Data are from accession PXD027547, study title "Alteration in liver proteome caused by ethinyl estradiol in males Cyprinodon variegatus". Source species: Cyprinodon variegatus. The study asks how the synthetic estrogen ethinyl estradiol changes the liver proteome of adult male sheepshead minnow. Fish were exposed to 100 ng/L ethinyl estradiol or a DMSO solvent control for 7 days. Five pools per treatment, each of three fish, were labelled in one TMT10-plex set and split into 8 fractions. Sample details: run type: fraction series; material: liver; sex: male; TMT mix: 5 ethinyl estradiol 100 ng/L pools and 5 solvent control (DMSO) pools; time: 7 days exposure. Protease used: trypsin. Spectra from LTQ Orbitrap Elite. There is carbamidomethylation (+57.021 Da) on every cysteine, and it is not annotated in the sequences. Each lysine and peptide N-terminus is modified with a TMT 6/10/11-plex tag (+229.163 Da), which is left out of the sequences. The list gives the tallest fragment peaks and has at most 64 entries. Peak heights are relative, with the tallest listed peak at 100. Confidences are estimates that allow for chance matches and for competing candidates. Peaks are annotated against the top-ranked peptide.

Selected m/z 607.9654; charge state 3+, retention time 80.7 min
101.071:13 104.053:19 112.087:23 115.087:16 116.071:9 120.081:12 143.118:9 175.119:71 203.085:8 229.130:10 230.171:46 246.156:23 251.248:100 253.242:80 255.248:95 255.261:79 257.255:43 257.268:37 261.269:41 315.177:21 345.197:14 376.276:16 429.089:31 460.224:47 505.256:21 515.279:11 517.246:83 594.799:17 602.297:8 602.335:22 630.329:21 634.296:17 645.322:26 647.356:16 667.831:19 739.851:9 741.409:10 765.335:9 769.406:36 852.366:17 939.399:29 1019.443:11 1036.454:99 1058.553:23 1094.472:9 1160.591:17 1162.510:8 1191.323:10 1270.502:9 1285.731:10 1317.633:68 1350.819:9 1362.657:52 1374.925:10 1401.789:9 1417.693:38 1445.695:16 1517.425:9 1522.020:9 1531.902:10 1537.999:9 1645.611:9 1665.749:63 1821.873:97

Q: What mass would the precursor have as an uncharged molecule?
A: 1820.874 Da [(m/z − 1.00728) × 3].

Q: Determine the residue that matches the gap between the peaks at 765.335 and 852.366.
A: Delta = 87.031; match: serine (S) (residue mass 87.032).

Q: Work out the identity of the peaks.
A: y1 at 175.119, y2 at 246.156, y4 at 505.256, y5 at 634.296, y6 at 765.335, y7 at 852.366, y8 at 939.399, y9 at 1036.454, y12 at 1362.657, b1 at 345.197, b2 at 460.224, b3 at 517.246, b4 at 630.329, b9^2 at 594.799, b10 at 1317.633, b11 at 1445.695, y2-17 at 229.130, b5-17 at 769.406, a4 at 602.335, a11 at 1417.693, precursor at 1821.873, imm(Q) at 101.071, imm(M) at 104.053, imm(R-17) at 112.087, cleaved tag at 230.171

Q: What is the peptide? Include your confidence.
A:
1. DN[+0.9840]GIRPSSMEQMAR | 99%